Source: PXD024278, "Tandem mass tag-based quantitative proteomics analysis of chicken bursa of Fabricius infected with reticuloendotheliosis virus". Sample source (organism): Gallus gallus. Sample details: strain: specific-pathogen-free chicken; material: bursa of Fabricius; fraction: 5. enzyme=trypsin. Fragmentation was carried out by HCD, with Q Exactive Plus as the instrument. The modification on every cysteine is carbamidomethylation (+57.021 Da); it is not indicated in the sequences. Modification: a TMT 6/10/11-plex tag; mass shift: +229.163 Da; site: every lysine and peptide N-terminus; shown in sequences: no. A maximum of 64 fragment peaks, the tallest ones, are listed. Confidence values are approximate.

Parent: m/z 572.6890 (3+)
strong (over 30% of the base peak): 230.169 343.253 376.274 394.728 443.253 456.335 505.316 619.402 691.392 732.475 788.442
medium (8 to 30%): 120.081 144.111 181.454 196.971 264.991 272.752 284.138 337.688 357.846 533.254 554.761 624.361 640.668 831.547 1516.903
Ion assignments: 376.274 is y1 +K, 505.316 is y2 +E, 691.392 is y3 +W, 788.442 is y4 +P, 394.728 is y4^2, 443.253 is y5^2 +P, 343.253 is b1 +I, 456.335 is b2 +L, 619.402 is b3 +Y, 732.475 is b4 +L, 831.547 is b5 +V, 337.688 is y3-17^2, 284.138 is internal PW, 230.169 is tag ion
Proposed sequence: ILYLVPPWEK
Estimated confidence: high, 99%
Modifications: only the fixed ones; Chemical formula: C80[13C]8H136N14[15N]2O18; Calculated monoisotopic mass: 1715.0428 Da; Cleavages seen: 9 of 9; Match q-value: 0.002; Taxon: Gallus gallus; Neutral mass: 1715.045 Da; Termini: one end was not made by the enzyme; Stretches of unproven order: none